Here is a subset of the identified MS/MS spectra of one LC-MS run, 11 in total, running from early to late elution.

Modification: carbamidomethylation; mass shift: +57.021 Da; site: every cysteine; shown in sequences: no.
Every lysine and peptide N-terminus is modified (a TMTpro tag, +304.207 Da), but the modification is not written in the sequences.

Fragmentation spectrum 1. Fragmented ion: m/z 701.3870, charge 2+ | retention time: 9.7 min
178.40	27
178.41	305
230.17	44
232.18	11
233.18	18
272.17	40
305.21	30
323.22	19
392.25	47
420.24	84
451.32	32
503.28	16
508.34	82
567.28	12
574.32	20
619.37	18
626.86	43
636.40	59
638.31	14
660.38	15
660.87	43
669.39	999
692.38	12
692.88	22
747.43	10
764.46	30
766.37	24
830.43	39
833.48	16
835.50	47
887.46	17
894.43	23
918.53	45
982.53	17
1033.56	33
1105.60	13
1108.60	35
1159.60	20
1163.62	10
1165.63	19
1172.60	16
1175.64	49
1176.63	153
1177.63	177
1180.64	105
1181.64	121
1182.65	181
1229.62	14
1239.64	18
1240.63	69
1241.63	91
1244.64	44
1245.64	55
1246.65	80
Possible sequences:
1) DM(ox)AQQGK, probability 0.90
Modified residues: oxidation on M2; Error: +1.1 ppm; Bond coverage: 6 of 6; Protein match: Claspin (CLSPN, Q9HAW4)
Labelled peaks: 305.21 is intact tag | 392.25 is a1 | 420.24 is b1 | 451.32 is y1 | 503.28 is b2-CH4SO | 508.34 is y2 | 567.28 is b2 | 574.32 is b3-CH4SO | 619.37 is y3-NH3 | 636.40 is y3 | 638.31 is b3 | 669.39 is precursor-CH4SO++ | 692.38 is precursor-H2O++ | 692.88 is precursor-NH3++ | 747.43 is y4-NH3 | 764.46 is y4 | 766.37 is b4 | 830.43 is b5-CH4SO | 835.50 is y5 | 887.46 is b6-CH4SO | 894.43 is b5 | 918.53 is y6-CH4SO | 982.53 is y6

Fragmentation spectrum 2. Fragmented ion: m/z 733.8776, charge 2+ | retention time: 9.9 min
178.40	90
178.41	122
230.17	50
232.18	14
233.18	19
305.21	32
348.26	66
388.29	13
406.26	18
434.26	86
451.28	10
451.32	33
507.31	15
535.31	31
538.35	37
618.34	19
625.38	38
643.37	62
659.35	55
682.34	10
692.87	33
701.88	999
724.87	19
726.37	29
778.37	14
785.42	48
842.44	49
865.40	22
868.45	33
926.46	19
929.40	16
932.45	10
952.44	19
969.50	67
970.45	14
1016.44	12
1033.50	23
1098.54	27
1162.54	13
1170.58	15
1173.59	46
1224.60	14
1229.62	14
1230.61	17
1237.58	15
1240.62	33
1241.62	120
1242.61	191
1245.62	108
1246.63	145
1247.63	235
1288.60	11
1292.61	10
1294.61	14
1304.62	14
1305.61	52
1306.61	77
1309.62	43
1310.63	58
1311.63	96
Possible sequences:
1) ETM(ox)CSSK, probability 0.90
Modified residues: oxidation on M3; Error: +0.3 ppm; Bond coverage: 6 of 6; Protein match: Unconventional myosin-Ic (MYO1C, O00159)
Labelled peaks: 305.21 is intact tag | 406.26 is a1 | 434.26 is b1 | 451.32 is y1 | 507.31 is a2 | 535.31 is b2 | 538.35 is y2 | 618.34 is b3-CH4SO | 625.38 is y3 | 682.34 is b3 | 701.88 is precursor-CH4SO++ | 724.87 is precursor-H2O++ | 778.37 is b4-CH4SO | 785.42 is y4 | 865.40 is b5-CH4SO | 868.45 is y5-CH4SO | 929.40 is b5 | 932.45 is y5 | 952.44 is b6-CH4SO | 969.50 is y6-CH4SO | 1016.44 is b6 | 1033.50 is y6

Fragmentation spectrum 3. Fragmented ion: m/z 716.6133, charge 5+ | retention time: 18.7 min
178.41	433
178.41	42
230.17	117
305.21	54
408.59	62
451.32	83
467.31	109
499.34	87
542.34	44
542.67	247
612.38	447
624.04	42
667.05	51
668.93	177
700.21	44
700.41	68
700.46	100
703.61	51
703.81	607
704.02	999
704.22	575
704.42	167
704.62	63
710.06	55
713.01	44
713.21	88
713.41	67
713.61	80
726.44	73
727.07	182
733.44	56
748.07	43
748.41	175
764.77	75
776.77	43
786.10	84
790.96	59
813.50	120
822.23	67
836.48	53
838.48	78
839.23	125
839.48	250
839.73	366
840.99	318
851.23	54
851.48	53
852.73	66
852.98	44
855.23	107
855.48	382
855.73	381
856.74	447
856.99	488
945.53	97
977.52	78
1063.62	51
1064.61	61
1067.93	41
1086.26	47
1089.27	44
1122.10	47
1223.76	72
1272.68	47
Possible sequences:
1) KETKPEPM(ox)EEDLPENKK, probability 0.99
Modified residues: oxidation on M8; Error: -1.2 ppm; Bond coverage: 9 of 16; Protein match: Stress-induced-phosphoprotein 1 (STIP1, P31948)
Labelled peaks: 305.21 is intact tag | 408.59 is y5+++ | 451.32 is y1 | 467.31 is b4+++ | 499.34 is y3++ | 542.67 is b6+++ | 612.38 is y5++ | 624.04 is b8+++ | 667.05 is b9+++ | 668.93 is y6++ | 700.46 is b4++ | 703.81 is precursor-CH4SO^5 | 704.02 is precursor-CH4SO^5 isotope | 704.22 is precursor-CH4SO^5 2nd isotope | 704.42 is precursor-CH4SO^5 3rd isotope | 710.06 is b10+++ | 713.01 is precursor-H2O^5 | 713.21 is precursor-NH3^5 | 713.41 is precursor-NH3^5 isotope | 713.61 is precursor-NH3^5 2nd isotope | 726.44 is y7++ | 748.41 is b11+++ | 786.10 is b12+++ | 790.96 is y8++ | 813.50 is b6++ | 855.48 is y9++ | 945.53 is y11-CH4SO++ | 977.52 is y11++ | 1122.10 is b11++ | 1223.76 is y5

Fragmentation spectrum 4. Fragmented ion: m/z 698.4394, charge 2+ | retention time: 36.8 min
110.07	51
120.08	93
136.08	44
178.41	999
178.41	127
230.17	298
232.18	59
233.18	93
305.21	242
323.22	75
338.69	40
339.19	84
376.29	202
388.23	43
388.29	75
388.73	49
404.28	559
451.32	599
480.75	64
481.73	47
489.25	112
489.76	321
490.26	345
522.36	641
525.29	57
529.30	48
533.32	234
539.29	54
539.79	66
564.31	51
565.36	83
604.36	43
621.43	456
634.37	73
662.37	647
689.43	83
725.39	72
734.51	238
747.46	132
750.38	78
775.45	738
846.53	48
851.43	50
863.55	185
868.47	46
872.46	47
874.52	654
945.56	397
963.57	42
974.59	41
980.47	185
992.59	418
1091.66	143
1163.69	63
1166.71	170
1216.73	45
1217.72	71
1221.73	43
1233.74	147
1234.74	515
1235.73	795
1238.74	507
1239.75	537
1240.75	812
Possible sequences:
1) VEEIVAK, probability 0.90
2) VEELVAK, probability 0.05
I/L variants: identical fragment masses.
Modified residues: only the fixed ones; Error: +0.9 ppm; Bond coverage: 6 of 6
Labelled peaks under the best match: 305.21 is intact tag | 376.29 is a1 | 404.28 is b1 | 451.32 is y1 | 522.36 is y2 | 533.32 is b2 | 621.43 is y3 | 634.37 is a3 | 662.37 is b3 | 689.43 is precursor-H2O++ | 734.51 is y4 | 747.46 is a4 | 775.45 is b4 | 846.53 is y5-NH3 | 863.55 is y5 | 874.52 is b5 | 945.56 is b6 | 974.59 is y6-H2O | 992.59 is y6

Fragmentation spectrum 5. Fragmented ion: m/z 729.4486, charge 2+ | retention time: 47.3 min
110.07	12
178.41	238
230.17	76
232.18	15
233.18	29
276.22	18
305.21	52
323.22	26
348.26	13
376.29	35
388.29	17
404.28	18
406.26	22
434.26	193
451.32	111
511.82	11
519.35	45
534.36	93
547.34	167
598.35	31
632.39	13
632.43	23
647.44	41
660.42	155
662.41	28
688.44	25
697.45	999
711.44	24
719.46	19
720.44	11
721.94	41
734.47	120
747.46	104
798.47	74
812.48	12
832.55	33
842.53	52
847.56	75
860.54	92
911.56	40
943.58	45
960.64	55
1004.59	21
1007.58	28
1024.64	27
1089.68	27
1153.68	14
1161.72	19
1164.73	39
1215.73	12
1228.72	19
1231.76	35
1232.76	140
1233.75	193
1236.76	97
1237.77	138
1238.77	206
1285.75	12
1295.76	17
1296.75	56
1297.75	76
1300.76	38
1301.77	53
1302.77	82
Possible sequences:
1) EIISLM(ox)K, probability 0.99
Modified residues: oxidation on M6; Error: +0.4 ppm; Bond coverage: 6 of 6; Protein match: Receptor-interacting serine/threonine-protein kinase 1 (RIPK1, Q13546)
Labelled peaks: 305.21 is intact tag | 406.26 is a1 | 434.26 is b1 | 451.32 is y1 | 519.35 is a2 | 534.36 is y2-CH4SO | 547.34 is b2 | 598.35 is y2 | 632.43 is a3 | 647.44 is y3-CH4SO | 660.42 is b3 | 697.45 is precursor-CH4SO++ | 711.44 is y3 | 719.46 is a4 | 720.44 is precursor-H2O++ | 734.47 is y4-CH4SO | 747.46 is b4 | 798.47 is y4 | 832.55 is a5 | 842.53 is b5-H2O | 847.56 is y5-CH4SO | 860.54 is b5 | 911.56 is y5 | 943.58 is b6-CH4SO | 960.64 is y6-CH4SO | 1007.58 is b6 | 1024.64 is y6

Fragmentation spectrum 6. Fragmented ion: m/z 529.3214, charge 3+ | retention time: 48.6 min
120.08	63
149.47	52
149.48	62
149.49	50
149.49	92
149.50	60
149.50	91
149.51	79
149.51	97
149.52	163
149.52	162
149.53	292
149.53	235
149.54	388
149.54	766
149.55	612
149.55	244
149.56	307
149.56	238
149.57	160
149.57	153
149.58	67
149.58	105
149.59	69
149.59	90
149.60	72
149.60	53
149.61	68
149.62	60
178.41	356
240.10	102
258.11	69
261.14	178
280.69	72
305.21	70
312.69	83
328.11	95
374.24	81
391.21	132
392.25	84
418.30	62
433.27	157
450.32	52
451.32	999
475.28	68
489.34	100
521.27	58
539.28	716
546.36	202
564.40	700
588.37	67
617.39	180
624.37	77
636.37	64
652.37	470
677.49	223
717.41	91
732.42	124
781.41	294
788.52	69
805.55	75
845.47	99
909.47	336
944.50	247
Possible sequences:
1) SM(ox)IEQLIK, probability 0.99
Modified residues: oxidation on M2; Error: +1.1 ppm; Bond coverage: 7 of 7; Protein match: Proteasome adapter and scaffold protein ECM29 (ECPAS, Q5VYK3)
Labelled peaks: 305.21 is intact tag | 392.25 is b1 | 451.32 is y1 | 475.28 is b2-CH4SO | 521.27 is b2-H2O | 539.28 is b2 | 564.40 is y2 | 588.37 is b3-CH4SO | 624.37 is a3 | 652.37 is b3 | 677.49 is y3 | 717.41 is b4-CH4SO | 781.41 is b4 | 788.52 is y4-NH3 | 805.55 is y4 | 845.47 is b5-CH4SO | 909.47 is b5

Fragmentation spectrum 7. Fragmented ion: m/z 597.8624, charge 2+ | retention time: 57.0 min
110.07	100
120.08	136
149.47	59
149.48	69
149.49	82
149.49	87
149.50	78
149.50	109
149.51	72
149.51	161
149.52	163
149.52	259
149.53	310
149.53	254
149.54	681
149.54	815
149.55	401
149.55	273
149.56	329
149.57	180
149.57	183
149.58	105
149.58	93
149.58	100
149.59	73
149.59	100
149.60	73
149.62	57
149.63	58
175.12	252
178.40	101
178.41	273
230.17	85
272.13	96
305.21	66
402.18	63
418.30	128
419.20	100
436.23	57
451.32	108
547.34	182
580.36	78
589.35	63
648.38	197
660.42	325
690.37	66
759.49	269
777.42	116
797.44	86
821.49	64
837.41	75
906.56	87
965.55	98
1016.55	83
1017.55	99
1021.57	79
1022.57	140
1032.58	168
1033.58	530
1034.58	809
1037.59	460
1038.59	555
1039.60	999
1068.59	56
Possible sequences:
1) IELVFNR, probability 0.99
Modified residues: only the fixed ones; Error: +0.8 ppm; Bond coverage: 6 of 6; Protein match: Ubiquitin carboxyl-terminal hydrolase 38 (USP38, Q8NB14)
Labelled peaks: 120.08 is imm F | 175.12 is y1 | 272.13 is y2-NH3 | 305.21 is intact tag | 418.30 is b1 | 419.20 is y3-NH3 | 436.23 is y3 | 547.34 is b2 | 589.35 is precursor-NH3++ | 648.38 is y5 | 660.42 is b3 | 759.49 is b4 | 777.42 is y6 | 906.56 is b5

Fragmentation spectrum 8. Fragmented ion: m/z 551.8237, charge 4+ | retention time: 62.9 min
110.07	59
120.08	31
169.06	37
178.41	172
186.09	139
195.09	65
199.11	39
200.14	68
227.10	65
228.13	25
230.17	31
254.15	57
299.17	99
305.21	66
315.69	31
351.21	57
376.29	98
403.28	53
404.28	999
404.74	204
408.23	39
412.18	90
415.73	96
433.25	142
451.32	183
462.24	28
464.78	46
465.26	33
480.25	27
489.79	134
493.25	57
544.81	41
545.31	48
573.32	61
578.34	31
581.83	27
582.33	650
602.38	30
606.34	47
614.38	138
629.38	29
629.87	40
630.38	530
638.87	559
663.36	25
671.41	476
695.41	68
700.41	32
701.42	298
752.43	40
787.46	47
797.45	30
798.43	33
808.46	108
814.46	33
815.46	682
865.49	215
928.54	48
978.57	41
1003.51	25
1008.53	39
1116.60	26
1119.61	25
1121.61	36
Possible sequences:
1) VPEANILGQIGHGYK, probability 0.99
Modified residues: only the fixed ones; Error: +2.1 ppm; Bond coverage: 12 of 14; Protein match: Short/branched chain specific acyl-CoA dehydrogenase, mitochondrial (ACADSB, P45954)
Labelled peaks: 110.07 is imm H | 186.09 is int(AN) | 195.09 is int(GH) | 199.11 is int(PE-CO) | 200.14 is int(NI-CO) | 227.10 is int(PE) | 228.13 is int(NI) | 299.17 is int(ANI) | 305.21 is intact tag | 376.29 is a1 | 404.28 is b1 | 404.74 is y4++ | 412.18 is int(PEAN) | 433.25 is y5++ | 451.32 is y1 | 489.79 is y6++ | 545.31 is y7-NH3++ | 582.33 is y8++ | 602.38 is a3 | 614.38 is y2 | 630.38 is b3 | 638.87 is y9++ | 671.41 is y3 | 695.41 is y10++ | 701.42 is b4 | 752.43 is y11++ | 787.46 is a5 | 797.45 is b5-H2O | 798.43 is b5-NH3 | 808.46 is y4 | 815.46 is b5 | 865.49 is y5 | 928.54 is b6 | 978.57 is y6

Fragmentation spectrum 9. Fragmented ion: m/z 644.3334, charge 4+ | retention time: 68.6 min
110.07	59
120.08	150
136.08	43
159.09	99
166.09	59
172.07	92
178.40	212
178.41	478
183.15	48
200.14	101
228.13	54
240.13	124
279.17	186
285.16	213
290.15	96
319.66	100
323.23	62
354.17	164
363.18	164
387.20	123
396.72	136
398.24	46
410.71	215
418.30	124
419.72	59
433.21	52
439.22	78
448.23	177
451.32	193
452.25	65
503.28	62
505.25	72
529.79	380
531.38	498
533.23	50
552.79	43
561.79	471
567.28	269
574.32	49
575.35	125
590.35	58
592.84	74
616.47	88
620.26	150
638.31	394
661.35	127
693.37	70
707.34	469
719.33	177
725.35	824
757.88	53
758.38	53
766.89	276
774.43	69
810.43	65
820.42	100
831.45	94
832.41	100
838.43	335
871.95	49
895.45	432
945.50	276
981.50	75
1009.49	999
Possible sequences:
1) GVNWAAFHPTM(ox)PLIVSGADDR, probability 0.90
Modified residues: oxidation on M11; Error: +0.9 ppm; Bond coverage: 9 of 20; Protein match: Coatomer subunit alpha (COPA, P53621)
Labelled peaks: 110.07 is imm H | 120.08 is imm F | 159.09 is imm W | 290.15 is y2 | 533.23 is y5 | 575.35 is b3 | 620.26 is y6 | 693.37 is b10++ | 719.33 is y7 | 757.88 is b11-H2O++ | 758.38 is b11-H2O++ isotope | 766.89 is b11++ | 832.41 is y8 | 871.95 is b13++ | 945.50 is y9

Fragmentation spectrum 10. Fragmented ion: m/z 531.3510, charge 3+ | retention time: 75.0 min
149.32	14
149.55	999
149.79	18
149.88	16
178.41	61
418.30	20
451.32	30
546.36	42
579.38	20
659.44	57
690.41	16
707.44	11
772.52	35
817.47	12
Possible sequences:
1) LQLLLQQK, probability 0.99
Modified residues: only the fixed ones; Error: -0.4 ppm; Bond coverage: 7 of 7; Protein match: Midnolin (MIDN, Q504T8)
Labelled peaks: 418.30 is b1 | 451.32 is y1 | 546.36 is b2 | 579.38 is y2 | 659.44 is b3 | 690.41 is y3-NH3 | 707.44 is y3 | 772.52 is b4

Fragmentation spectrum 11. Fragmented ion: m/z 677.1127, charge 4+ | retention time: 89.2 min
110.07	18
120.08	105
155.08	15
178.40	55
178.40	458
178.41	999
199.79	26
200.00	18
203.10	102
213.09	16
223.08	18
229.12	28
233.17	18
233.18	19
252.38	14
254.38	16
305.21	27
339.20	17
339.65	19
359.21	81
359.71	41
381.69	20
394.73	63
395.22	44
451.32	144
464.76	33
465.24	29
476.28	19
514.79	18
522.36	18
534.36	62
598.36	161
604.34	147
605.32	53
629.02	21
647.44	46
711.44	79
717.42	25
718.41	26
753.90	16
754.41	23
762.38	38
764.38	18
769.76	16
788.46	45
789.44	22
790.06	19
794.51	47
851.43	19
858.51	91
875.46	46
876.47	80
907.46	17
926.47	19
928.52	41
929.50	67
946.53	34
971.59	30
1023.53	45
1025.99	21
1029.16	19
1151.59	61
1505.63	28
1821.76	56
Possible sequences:
1) NGQLAASVETAGDSELFLM(ox)K, probability 0.99
Modified residues: oxidation on M19; Error: -0.8 ppm; Bond coverage: 10 of 19; Protein match: Fascin (FSCN1, Q16658)
Labelled peaks: 120.08 is imm F | 305.21 is intact tag | 451.32 is y1 | 476.28 is b2 | 534.36 is y2-CH4SO | 598.36 is y2 | 604.34 is b3 | 647.44 is y3-CH4SO | 711.44 is y3 | 717.42 is b4 | 788.46 is b5 | 794.51 is y4-CH4SO | 858.51 is y4 | 928.52 is b7-H2O | 929.50 is b7-NH3 | 946.53 is b7 | 971.59 is y5

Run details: Sample origin: Homo sapiens. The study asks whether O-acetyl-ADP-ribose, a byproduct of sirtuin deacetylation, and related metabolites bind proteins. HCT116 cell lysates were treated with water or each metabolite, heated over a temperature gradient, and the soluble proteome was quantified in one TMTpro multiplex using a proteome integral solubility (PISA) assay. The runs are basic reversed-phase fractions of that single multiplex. Experimental condition: strain: HCT116; material: cell lysate; extract: soluble fraction after 48-58 °C heat gradient; multiplexed treatments: water control, O-acetyl-ADP-ribose, ADP-ribose, nicotinamide, NAD, AMP (1 mM each). Digestion: trypsin. Acquisition: HCD on Orbitrap Fusion Lumos.